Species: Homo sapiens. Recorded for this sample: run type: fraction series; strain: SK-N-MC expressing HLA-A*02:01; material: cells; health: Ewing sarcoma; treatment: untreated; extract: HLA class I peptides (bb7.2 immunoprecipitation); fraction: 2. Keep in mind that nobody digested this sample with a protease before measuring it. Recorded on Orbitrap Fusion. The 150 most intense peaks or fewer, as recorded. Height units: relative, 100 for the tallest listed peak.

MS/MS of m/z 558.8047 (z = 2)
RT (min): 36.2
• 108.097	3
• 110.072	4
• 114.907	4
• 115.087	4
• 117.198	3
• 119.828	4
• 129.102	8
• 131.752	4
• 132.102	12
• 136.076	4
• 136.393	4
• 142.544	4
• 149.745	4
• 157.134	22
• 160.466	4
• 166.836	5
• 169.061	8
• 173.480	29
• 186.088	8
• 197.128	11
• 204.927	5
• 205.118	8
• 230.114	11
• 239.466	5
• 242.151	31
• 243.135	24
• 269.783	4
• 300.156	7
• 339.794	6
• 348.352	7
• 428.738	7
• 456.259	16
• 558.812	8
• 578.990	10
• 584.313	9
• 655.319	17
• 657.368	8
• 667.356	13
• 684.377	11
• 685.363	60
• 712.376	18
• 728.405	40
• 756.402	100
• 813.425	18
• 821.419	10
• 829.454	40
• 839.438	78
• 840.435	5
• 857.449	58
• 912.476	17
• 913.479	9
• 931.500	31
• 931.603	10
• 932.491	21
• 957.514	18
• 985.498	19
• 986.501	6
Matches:
1. ALDRQTATQL	0.99
Modified residues: none | Elemental formula: C46H81N15O17 | Monoisotopic mass: 1115.5935 Da | Precursor error: +1.2 ppm | Share of listed intensity explained: 63% | Precursor neutral mass: 1115.595 Da | Residues the ladder does not order: A1-D3
Fragment ions: y1+ 132.102, b3+ 300.156, b4+ 456.259, b5+ 584.313, b6+ 685.363, b7+ 756.402, b8+ 857.449, b9+ 985.498, y2-H2O+ 242.151, y2-NH3+ 243.135, b6-H2O+ 667.356, b8-H2O+ 839.438, a2+ 157.134, a6+ 657.368, a7+ 728.405, a8+ 829.454, a9+ 957.514, int. QT 230.114, b8-H2O+ M+1 840.435, b9+ M+1 986.501